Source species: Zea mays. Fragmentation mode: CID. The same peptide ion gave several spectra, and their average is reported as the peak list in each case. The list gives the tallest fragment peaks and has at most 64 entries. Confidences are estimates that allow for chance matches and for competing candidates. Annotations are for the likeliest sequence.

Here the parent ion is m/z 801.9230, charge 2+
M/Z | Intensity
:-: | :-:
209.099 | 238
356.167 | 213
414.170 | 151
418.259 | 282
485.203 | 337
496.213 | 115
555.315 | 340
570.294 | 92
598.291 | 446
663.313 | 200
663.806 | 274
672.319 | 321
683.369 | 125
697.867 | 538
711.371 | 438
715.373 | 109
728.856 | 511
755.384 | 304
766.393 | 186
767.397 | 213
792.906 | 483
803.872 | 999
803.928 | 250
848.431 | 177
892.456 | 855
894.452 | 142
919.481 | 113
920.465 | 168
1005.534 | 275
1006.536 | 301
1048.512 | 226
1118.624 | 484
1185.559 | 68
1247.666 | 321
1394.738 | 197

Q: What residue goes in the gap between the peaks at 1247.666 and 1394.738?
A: The match is phenylalanine (F): gap 147.072, residue mass 147.068.

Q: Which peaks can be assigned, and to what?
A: 209.099 (b2), 356.167 (b3), 414.170 (int(HFE)), 418.259 (y4), 485.203 (b4), 555.315 (y5), 570.294 (a5), 598.291 (b5), 663.313 (b12-H2O++), 663.806 (b12-H2O++ iso1), 672.319 (b12++), 683.369 (a6), 697.867 (y12++), 711.371 (b6), 728.856 (b13++), 755.384 (y7), 766.393 (y13++), 792.906 (precursor-H2O++), 848.431 (b7), 892.456 (y8), 919.481 (b8), 1005.534 (y9), 1006.536 (y9 iso1), 1048.512 (b9), 1118.624 (y10), 1185.559 (b10), 1247.666 (y11), 1394.738 (y12)

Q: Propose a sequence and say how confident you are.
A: AHFEILHAEHSAIK [near certain]

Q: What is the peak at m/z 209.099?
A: The signal at m/z 209.099 is annotated b2: the first 2 residues (AH), charge 1+.

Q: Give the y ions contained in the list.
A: y4, y5, y7, y8, y9, y10, y11, y12 and y13.